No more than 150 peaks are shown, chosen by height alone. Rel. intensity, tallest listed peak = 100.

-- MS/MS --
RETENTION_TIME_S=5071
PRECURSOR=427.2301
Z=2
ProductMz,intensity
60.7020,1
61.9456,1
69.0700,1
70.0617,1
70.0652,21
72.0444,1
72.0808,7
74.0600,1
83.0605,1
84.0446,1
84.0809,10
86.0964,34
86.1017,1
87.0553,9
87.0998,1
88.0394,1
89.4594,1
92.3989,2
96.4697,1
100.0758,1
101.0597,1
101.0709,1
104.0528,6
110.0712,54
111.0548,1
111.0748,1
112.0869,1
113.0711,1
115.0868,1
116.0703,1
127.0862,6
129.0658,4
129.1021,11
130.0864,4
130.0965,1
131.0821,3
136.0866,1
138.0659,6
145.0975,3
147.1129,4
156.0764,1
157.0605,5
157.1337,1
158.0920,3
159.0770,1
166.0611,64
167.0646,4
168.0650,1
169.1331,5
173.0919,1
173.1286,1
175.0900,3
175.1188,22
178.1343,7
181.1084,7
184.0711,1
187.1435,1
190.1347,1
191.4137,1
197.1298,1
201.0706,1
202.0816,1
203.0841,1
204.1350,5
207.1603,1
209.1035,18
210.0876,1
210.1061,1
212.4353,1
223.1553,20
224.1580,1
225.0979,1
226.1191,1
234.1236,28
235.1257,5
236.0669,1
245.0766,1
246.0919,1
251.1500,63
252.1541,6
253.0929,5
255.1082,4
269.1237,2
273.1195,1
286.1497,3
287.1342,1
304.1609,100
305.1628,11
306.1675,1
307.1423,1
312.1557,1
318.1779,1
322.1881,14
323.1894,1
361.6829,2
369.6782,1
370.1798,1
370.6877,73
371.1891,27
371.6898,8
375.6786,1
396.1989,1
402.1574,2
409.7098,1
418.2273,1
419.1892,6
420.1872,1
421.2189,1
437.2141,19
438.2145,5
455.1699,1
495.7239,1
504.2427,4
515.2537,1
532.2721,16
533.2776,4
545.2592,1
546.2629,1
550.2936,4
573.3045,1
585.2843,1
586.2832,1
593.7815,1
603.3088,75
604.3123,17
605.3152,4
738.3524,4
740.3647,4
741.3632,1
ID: IHAIDER
P(correct): 0.99
Other candidates: n/a
Modified residues: none
Formula: C36H60N12O12
Calculated mass: 852.4454 Da
Matched intensity: 68%
Backbone bonds with an ion: 6 of 6
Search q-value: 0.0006
Protein: Succinyl-diaminopimelate desuccinylase (dapE, O25002)
Residues: 354-360
Observed mass: 852.446 Da
Stretches of unproven order: none
Peak identities: 84.0446 imm E-H2O; 86.0964 imm L/I; 87.0998 imm L/I isotope; 88.0394 imm D; 110.0712 imm H; 111.0748 imm H isotope; 112.0869 imm R-NH3; 158.0920 y1-NH3; 175.1188 y1; 181.1084 int HA-CO; 209.1035 int HA; 210.1061 int HA isotope; 223.1553 a2; 224.1580 a2 isotope; 245.0766 int DE; 251.1500 b2; 252.1541 b2 isotope; 286.1497 y2-H2O; 287.1342 y2-NH3; 304.1609 y2; 305.1628 y2 isotope; 306.1675 y2 2nd isotope; 322.1881 b3; 323.1894 b3 isotope; 361.6829 y6-H2O^2+; 370.6877 y6^2+; 371.1891 y6^2+ isotope; 371.6898 y6^2+ 2nd isotope; 402.1574 y3-NH3; 418.2273 p-H2O^2+; 419.1892 y3; 437.2141 int HAID; 438.2145 int HAID isotope; 532.2721 y4; 533.2776 y4 isotope; 550.2936 b5; 603.3088 y5; 604.3123 y5 isotope; 605.3152 y5 2nd isotope; 740.3647 y6; 741.3632 y6 isotope

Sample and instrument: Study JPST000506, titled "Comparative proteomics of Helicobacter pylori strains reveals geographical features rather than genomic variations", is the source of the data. Experimental condition: organism: Helicobacter pylori. Digestion was done with trypsin.